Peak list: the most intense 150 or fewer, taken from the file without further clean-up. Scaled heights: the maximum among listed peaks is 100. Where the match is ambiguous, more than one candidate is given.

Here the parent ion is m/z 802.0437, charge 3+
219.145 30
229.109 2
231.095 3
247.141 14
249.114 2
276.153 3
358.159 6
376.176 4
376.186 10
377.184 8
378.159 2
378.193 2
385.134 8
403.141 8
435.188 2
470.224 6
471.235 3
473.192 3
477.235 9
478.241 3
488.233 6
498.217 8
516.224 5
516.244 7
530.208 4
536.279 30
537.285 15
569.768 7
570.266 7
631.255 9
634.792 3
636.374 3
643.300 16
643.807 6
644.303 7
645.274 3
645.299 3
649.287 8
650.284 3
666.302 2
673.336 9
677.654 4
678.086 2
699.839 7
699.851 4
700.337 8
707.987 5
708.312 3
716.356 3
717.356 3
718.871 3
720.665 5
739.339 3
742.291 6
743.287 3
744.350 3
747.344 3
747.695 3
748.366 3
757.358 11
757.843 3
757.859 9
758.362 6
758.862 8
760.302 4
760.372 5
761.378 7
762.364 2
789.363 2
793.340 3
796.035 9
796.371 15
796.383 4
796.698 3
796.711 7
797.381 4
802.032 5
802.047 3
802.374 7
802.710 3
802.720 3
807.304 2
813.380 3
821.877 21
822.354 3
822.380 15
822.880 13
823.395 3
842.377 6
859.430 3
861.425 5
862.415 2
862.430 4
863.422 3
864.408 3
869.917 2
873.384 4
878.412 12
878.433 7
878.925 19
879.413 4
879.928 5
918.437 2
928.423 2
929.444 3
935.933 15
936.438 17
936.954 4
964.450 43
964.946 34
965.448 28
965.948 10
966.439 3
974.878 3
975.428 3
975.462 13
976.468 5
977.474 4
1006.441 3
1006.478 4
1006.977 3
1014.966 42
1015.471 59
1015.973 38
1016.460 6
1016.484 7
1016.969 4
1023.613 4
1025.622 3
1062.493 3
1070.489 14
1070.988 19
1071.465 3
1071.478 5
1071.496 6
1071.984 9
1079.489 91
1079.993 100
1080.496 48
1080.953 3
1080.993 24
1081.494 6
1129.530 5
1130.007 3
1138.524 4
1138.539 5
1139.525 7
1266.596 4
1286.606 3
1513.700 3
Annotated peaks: 536.279 y4, 673.336 y5 +H, 760.372 y6 +S, 861.425 y7 +T, 975.462 y8 +N, 488.233 y8++, 1138.524 y9 +Y, 569.768 y9++, 643.300 y10++ +F, 699.839 y11++ +I, 1513.700 y12 +D, 757.358 y12++, 821.877 y13++ +E, 878.412 y14++ +I, 935.933 y15++ +D, 964.450 y16++ +G, 1014.966 y17++ +T, 1079.489 y18++ +E, 247.141 b2 +FV, 376.186 b3 +E, 477.235 b4 +T, 649.287 b6 +GD, 762.364 b7 +I, 1006.441 b9 +ED, 1266.596 b11 +IF, 634.792 y10-NH3++, 869.917 y14-NH3++, 1070.489 y18-H2O++, 516.244 b5-H2O, 744.350 b7-H2O, 873.384 b8-H2O, 219.145 a2, 796.035 precursor-H2O+++, 796.371 precursor-NH3+++, 231.095 internal ET, 358.159 internal DIE, 478.241 b4 isotope, 537.285 y4 isotope, 570.266 y9++ isotope, 643.807 y10++ isotope, 644.303 y10++ 2nd isotope, 650.284 b6 isotope, 700.337 y11++ isotope, 757.859 y12++ isotope, 758.362 y12++ 2nd isotope, 758.862 y12++ 3rd isotope, 796.698 precursor-NH3+++ isotope, 796.711 precursor-NH3+++ isotope, 822.380 y13++ isotope, 822.880 y13++ 2nd isotope, 862.430 y7 isotope, 936.438 y15++ isotope, 964.946 y16++ isotope, 965.448 y16++ 2nd isotope, 965.948 y16++ 3rd isotope, 976.468 y8 isotope, 977.474 y8 2nd isotope, 1015.471 y17++ isotope, 1015.973 y17++ 2nd isotope, 1016.484 y17++ 3rd isotope, 1070.988 y18-H2O++ isotope, 1071.496 y18-H2O++ 2nd isotope, 1079.993 y18++ isotope, 1080.496 y18++ 2nd isotope, 1080.993 y18++ 3rd isotope
Best hit: FVETGDIEDIFYNTSHPYTR [high, 99%]
Mass error: +3.1 ppm; Share of listed intensity explained: 74%; Cleavages seen: 15 of 19; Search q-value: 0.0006; Source protein: Glucose import ATP-binding protein GlcV (NEF87_000727, A0ABY6HNI6); Position in protein: 248-267; Residues the ladder does not order: F1-V2, P17-R20

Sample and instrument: The specimen is from Candidatus Lokiarchaeum ossiferum. Experimental condition: material: formaldehyde-crosslinked cell lysate; treatment: IgG beads (control); extract: immunoprecipitation, on-bead digest. Proteolysis: trypsin. Tandem mass spectra were obtained on timsTOF HT.